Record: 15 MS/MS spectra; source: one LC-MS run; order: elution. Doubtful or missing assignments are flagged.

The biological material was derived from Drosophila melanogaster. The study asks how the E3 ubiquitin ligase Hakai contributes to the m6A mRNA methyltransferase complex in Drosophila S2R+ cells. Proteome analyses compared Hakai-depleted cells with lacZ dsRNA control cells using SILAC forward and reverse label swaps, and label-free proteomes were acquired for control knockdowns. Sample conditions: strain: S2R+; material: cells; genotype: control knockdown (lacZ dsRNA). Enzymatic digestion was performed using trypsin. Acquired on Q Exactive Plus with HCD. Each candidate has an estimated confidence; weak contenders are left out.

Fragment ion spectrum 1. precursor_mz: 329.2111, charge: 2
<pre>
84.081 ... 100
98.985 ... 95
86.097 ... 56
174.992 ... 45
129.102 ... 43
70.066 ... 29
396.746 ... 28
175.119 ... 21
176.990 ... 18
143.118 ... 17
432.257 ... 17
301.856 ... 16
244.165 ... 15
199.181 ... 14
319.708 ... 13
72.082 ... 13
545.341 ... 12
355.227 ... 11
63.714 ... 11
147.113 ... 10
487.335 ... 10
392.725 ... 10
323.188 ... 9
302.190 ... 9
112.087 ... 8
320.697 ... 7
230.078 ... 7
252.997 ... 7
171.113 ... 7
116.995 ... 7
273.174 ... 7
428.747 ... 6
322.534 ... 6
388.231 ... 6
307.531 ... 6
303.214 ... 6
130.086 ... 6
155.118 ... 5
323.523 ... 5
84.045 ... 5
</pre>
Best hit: unassigned

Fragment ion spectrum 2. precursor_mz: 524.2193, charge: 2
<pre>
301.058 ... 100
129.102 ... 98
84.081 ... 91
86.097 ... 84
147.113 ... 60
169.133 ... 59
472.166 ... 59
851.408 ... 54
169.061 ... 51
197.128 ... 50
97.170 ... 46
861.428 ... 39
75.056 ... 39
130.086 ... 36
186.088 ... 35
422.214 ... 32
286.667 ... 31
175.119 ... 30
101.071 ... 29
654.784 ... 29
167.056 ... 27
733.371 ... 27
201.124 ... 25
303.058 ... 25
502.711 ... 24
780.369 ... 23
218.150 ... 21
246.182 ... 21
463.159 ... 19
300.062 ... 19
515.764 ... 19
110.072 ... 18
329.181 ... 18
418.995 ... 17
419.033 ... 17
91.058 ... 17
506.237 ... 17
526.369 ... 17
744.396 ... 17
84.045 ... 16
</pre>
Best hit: not identified

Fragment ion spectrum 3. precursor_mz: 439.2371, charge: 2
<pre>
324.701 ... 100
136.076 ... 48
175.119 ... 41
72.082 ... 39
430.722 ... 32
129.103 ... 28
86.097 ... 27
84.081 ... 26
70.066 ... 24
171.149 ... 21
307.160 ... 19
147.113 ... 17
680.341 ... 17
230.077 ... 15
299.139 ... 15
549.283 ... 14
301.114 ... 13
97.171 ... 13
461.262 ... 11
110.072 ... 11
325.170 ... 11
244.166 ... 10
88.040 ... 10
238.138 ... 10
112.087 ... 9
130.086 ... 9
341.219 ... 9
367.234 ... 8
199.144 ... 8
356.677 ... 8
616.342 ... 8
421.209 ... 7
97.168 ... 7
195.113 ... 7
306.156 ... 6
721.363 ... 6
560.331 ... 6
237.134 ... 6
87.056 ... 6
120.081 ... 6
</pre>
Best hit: NDAVFRR
Posterior probability: 25%
Peaks accounted for:
- 175.119: y1
- 324.701: y5++
- 230.077: b2
- 301.114: b3
- 461.262: y3-NH3
- 560.331: y4-NH3
- 87.056: a1
- 430.722: p-NH3++
- 72.082: imm(V)
- 88.040: imm(D)
- 112.087: imm(R-NH3)
- 120.081: imm(F)

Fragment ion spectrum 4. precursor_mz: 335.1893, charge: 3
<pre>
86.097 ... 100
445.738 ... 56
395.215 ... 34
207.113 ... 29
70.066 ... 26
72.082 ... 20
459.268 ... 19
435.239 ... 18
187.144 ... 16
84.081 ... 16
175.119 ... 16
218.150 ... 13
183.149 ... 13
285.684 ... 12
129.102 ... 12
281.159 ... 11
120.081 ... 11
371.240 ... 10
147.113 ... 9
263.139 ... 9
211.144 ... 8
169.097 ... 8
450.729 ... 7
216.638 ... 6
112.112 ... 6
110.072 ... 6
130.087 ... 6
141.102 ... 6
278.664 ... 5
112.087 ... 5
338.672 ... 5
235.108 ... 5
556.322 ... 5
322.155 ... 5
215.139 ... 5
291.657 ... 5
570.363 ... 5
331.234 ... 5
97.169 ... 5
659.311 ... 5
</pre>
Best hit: LTLDETRR
Posterior probability: 98%
Theoretical neutral mass: 1002.5458 Da | Species: Drosophila melanogaster | Residues whose order the peaks leave open: T6-R7
Peaks accounted for:
- 175.119: y1
- 216.638: y3++
- 281.159: y4++
- 338.672: y5++
- 395.215: y6++
- 445.738: y7++
- 215.139: b2
- 659.311: y5-NH3
- 187.144: a2
- 86.097: imm(L/I)
- 112.087: imm(R-NH3)

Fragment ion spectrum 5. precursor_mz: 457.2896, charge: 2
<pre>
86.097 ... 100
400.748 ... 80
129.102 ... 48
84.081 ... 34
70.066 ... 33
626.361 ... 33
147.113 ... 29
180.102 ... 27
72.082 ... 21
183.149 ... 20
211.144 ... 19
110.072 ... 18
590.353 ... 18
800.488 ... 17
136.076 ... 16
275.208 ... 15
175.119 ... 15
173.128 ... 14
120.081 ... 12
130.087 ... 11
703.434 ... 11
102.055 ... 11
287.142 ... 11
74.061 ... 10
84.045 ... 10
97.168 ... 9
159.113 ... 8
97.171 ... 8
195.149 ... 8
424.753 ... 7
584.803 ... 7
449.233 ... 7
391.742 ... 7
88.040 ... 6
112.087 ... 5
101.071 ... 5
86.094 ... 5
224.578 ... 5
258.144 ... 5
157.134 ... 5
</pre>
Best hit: IPISVEKK
Posterior probability: 90%
Theoretical neutral mass: 912.5644 Da | Species: Drosophila melanogaster | Residues whose order the peaks leave open: S4-E6
Peaks accounted for:
- 147.113: y1
- 275.208: y2
- 590.353: y5
- 703.434: y6
- 800.488: y7
- 400.748: y7++
- 211.144: b2
- 129.102: y1-H2O
- 130.087: y1-NH3
- 391.742: y7-H2O++
- 183.149: a2
- 258.144: int EK
- 70.066: imm(P)
- 72.082: imm(V)
- 84.045: imm(E-H2O)
- 84.081: imm(K-NH3)
- 86.097: imm(L/I)
- 102.055: imm(E)

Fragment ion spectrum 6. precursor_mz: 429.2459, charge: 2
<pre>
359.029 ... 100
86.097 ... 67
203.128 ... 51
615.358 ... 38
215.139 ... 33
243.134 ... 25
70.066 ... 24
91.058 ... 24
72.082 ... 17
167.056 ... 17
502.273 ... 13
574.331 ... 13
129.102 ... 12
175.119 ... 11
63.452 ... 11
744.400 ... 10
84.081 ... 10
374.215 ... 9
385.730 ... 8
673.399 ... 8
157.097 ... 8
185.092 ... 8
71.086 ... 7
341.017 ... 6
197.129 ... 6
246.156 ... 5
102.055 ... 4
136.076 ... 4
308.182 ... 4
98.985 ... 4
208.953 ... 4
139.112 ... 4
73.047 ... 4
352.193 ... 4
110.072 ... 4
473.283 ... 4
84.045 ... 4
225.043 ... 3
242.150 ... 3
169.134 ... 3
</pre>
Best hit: LELQQAR
Posterior probability: 50%
Runners-up: IEIQQAR (50%)
The sequence fits with Ile and with Leu.
Peaks accounted for under the best match:
- 175.119: y1
- 246.156: y2
- 374.215: y3
- 502.273: y4
- 615.358: y5
- 308.182: y5++
- 744.400: y6
- 243.134: b2
- 215.139: a2
- 84.045: imm(E-H2O)
- 86.097: imm(L/I)
- 102.055: imm(E)

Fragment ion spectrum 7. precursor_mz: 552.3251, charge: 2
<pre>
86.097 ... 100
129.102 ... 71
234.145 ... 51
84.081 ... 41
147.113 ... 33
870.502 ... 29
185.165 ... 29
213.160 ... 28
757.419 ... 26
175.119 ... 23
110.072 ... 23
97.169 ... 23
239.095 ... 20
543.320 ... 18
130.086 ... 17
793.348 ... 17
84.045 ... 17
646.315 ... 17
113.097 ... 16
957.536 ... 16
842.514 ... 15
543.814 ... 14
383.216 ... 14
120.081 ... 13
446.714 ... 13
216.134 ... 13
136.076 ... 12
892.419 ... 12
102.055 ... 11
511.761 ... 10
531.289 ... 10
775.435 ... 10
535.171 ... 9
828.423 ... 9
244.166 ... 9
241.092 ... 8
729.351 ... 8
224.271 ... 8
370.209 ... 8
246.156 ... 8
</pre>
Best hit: RDAIISTISK
Posterior probability: 65%
Peaks accounted for:
- 147.113: y1
- 234.145: y2
- 757.419: b7
- 870.502: b8
- 957.536: b9
- 129.102: y1-H2O
- 130.086: y1-NH3
- 216.134: y2-H2O
- 370.209: b7-H2O++
- 842.514: a8
- 543.320: p-H2O++
- 543.814: p-NH3++
- 84.081: imm(K-NH3)
- 86.097: imm(L/I)

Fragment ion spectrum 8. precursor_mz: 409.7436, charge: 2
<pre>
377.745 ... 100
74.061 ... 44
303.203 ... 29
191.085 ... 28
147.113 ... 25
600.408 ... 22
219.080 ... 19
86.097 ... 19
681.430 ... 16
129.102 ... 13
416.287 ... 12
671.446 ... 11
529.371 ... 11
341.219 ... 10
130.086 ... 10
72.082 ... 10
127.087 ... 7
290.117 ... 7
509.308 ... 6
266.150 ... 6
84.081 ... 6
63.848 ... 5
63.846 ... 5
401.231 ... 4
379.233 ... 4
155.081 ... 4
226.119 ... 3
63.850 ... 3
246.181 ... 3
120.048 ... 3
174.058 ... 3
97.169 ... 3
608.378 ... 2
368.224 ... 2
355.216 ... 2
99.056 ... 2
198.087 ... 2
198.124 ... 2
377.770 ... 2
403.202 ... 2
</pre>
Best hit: no reliable match

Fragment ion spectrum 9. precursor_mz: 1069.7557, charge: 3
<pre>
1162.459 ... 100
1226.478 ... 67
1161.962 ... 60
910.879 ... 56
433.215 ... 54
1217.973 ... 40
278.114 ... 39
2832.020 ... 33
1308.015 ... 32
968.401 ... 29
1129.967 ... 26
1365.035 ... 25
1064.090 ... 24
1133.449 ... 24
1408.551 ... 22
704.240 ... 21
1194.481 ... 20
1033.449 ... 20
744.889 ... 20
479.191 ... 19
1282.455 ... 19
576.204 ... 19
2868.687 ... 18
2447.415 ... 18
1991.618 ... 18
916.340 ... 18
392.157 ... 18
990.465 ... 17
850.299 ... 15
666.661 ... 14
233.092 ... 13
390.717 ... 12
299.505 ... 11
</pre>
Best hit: YNNSNYEGESDNPEYNHM(+15.99)GDAELDGSGGR
Posterior probability: 90%
Theoretical neutral mass: 3206.2392 Da | Species: Drosophila melanogaster | Residues whose order the peaks leave open: Y1-N2, E9-N12, P13-M18, G19-D24, G25-R29
Peaks accounted for:
- 433.215: y5
- 1033.449: y11
- 910.879: y17++
- 1133.449: y21++
- 1161.962: y22++
- 1226.478: y23++
- 1308.015: y24++
- 1365.035: y25++
- 1408.551: y26++
- 278.114: b2
- 392.157: b3
- 479.191: b4
- 1129.967: y22-CH4SO++
- 1194.481: y23-CH4SO++
- 1217.973: y23-NH3++
- 576.204: b5-NH3
- 1162.459: y22++ isotope

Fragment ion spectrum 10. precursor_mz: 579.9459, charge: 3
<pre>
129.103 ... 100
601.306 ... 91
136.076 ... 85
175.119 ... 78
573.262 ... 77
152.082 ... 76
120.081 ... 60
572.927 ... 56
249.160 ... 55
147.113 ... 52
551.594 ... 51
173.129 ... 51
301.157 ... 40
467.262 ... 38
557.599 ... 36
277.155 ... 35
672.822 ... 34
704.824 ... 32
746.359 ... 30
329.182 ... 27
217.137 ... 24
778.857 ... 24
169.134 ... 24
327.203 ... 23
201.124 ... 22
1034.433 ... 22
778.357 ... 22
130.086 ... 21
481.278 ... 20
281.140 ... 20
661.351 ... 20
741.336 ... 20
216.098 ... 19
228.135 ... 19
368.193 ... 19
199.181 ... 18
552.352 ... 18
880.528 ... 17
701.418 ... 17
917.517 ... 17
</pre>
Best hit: unidentified

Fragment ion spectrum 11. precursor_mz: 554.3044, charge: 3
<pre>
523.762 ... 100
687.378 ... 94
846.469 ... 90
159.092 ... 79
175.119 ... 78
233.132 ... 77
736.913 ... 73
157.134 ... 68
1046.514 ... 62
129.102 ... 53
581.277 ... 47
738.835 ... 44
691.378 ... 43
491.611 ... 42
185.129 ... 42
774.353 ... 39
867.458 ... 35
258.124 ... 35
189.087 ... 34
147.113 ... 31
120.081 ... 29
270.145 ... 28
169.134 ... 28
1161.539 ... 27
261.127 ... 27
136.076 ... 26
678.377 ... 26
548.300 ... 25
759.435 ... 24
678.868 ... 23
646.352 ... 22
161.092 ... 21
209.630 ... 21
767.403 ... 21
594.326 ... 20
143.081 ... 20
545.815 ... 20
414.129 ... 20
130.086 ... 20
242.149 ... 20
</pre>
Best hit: STVSVELRELESRR
Posterior probability: 90%
Theoretical neutral mass: 1659.8904 Da | Species: Drosophila melanogaster | Residues whose order the peaks leave open: S1-T2, S4-V5, E6-E11, S12-R13
Peaks accounted for:
- 175.119: y1
- 209.630: y3++
- 594.326: y9++
- 687.378: y11++
- 736.913: y12++
- 491.611: y12+++
- 189.087: b2
- 678.377: y11-H2O++
- 678.868: y11-NH3++
- 270.145: b3-H2O
- 161.092: a2
- 548.300: p-H2O+++

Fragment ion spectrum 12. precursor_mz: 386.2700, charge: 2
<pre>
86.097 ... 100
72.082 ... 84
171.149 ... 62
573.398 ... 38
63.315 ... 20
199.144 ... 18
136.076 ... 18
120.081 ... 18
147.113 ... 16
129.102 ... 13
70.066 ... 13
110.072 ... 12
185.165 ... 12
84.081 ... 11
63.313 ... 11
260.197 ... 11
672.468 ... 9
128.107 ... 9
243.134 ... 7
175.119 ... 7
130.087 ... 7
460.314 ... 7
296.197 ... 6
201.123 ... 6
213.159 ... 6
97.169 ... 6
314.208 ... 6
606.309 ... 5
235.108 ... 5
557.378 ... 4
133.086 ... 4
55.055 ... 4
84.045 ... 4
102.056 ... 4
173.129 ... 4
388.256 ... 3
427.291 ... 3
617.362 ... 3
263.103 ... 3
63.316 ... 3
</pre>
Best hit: VVISILK
Posterior probability: 90%
Theoretical neutral mass: 770.5266 Da | Species: Drosophila melanogaster | Residues whose order the peaks leave open: S4-I5
Peaks accounted for:
- 147.113: y1
- 260.197: y2
- 460.314: y4
- 573.398: y5
- 672.468: y6
- 199.144: b2
- 129.102: y1-H2O
- 130.087: y1-NH3
- 171.149: a2
- 173.129: int IS-CO
- 185.165: int VI-CO
- 201.123: int IS
- 213.159: int VI
- 296.197: int ISI-H2O
- 314.208: int ISI
- 427.291: int ISIL
- 72.082: imm(V)
- 84.081: imm(K-NH3)
- 86.097: imm(L/I)

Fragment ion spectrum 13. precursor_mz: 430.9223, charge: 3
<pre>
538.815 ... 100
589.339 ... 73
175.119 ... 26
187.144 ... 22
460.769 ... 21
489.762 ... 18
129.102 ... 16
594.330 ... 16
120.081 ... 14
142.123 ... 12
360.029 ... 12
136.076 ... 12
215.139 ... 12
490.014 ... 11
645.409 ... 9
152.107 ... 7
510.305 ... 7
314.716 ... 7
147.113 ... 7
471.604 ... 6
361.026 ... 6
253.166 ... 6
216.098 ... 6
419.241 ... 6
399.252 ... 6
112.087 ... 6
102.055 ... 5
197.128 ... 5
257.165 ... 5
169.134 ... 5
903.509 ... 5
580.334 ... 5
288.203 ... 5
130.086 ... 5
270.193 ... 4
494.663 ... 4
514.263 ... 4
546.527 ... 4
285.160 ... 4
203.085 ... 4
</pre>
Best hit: LTGVYELALRR
Posterior probability: 98%
Theoretical neutral mass: 1289.7456 Da | Species: Drosophila melanogaster | Residues whose order the peaks leave open: Y5-E6, L7-R10
Peaks accounted for:
- 175.119: y1
- 314.716: y5++
- 460.769: y7++
- 510.305: y8++
- 538.815: y9++
- 589.339: y10++
- 215.139: b2
- 903.509: y7-NH3
- 580.334: y10-H2O++
- 197.128: b2-H2O
- 187.144: a2
- 270.193: int LR
- 102.055: imm(E)
- 112.087: imm(R-NH3)
- 136.076: imm(Y)

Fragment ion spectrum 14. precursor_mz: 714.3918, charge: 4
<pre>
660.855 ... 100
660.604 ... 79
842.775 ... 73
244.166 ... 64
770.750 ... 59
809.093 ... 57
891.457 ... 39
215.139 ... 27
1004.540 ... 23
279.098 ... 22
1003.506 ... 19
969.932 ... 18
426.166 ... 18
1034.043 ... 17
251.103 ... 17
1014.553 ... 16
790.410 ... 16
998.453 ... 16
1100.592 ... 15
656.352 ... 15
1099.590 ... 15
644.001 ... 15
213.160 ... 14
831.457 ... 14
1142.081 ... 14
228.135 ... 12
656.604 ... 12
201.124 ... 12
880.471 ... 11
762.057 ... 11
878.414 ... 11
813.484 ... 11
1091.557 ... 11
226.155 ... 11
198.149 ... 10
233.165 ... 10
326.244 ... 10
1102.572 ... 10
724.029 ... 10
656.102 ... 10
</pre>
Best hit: no peptide assigned

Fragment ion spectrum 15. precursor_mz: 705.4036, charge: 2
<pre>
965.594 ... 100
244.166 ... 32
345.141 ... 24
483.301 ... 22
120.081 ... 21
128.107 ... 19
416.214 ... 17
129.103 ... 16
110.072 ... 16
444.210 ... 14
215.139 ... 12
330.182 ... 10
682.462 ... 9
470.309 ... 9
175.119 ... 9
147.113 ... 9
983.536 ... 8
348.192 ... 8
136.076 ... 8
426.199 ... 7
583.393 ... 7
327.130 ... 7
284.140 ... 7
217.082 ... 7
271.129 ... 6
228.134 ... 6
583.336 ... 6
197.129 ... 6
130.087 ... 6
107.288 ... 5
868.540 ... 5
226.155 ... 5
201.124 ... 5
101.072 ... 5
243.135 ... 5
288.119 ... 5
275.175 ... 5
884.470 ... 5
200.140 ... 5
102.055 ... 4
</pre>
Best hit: none found
Several fragments fit a peptide of similar m/z: TDAGVPWVLPVVR (2+), giving y1 175.119, b2 217.082, b3 288.119, b4 345.141, b5 444.210, y4 470.309, y5 583.393, y6 682.462, y7 868.540, y8 965.594